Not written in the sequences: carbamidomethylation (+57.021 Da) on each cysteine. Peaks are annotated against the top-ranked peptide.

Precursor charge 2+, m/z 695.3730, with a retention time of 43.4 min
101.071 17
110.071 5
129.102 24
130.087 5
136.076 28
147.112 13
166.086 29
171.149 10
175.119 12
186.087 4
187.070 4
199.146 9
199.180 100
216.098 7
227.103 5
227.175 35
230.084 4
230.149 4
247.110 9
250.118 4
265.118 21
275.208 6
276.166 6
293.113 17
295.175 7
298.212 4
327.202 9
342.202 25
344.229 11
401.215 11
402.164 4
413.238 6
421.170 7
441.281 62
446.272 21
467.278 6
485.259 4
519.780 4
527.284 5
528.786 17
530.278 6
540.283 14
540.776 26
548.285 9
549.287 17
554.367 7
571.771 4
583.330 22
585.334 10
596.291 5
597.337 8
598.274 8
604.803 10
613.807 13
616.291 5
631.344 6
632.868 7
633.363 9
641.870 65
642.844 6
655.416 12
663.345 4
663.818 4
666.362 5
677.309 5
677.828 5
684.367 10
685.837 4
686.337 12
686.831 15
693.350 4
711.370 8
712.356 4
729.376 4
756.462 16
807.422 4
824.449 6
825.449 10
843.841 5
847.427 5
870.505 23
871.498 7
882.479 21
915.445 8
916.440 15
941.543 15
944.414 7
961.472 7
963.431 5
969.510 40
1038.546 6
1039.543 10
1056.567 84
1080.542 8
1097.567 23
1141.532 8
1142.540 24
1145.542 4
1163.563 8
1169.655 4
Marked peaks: none
Peptide matches: unidentified

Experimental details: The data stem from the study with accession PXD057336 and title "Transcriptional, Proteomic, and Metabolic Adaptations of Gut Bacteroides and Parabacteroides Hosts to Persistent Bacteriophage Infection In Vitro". Digestion enzyme: trypsin. Peptides were fragmented with HCD and the spectra were recorded on Orbitrap Exploris 480.